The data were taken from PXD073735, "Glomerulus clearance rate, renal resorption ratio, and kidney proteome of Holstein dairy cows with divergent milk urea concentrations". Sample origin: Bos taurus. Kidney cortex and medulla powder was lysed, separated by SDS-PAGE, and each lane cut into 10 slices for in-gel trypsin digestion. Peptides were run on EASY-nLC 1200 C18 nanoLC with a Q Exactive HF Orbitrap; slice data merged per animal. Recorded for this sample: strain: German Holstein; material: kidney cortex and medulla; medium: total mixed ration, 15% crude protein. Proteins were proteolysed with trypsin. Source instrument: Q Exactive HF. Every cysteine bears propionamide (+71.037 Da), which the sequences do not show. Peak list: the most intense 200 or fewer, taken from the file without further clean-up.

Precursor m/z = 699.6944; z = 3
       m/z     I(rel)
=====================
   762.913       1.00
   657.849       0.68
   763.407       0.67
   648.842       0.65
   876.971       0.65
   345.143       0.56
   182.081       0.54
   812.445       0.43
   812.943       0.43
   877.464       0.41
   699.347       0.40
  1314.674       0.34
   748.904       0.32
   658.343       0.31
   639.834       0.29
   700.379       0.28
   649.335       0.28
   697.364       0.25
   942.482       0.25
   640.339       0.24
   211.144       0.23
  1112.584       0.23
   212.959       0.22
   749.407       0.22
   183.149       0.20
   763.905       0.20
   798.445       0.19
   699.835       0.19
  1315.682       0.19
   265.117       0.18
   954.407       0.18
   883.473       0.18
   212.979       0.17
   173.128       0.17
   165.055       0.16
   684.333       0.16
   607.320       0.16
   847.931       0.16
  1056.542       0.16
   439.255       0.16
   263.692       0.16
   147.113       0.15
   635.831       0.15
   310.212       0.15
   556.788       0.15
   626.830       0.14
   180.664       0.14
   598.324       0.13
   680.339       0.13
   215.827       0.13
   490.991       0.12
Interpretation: IRLEAYHTQTTPLVEYY (99%)
Modified residues: none
Theoretical neutral mass: 2096.0579 Da
Explained intensity: 51%
Cleavages seen: 8 of 16
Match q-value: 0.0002
Protein: Adenylate kinase 2, mitochondrial (AK2, P08166)
Position in protein: 187-203
Residues whose order the peaks leave open: I1-H7, T8-Q9, P12-L13
Annotation: 182.08 y1 | 345.14 y2 | 883.47 b7 | 1112.58 b9 | 556.79 b9++ | 607.32 b10++ | 1314.67 b11 | 657.85 b11++ | 762.91 b13++ | 812.45 b14++ | 876.97 b15++ | 598.32 b10-H2O++ | 648.84 b11-H2O++ | 697.36 b12-H2O++ | 183.15 int(PL-CO) | 211.14 int(PL) | 310.21 int(PLV) | 439.26 int(PLVE) | 812.94 b14++ isotope | 1315.68 b11 isotope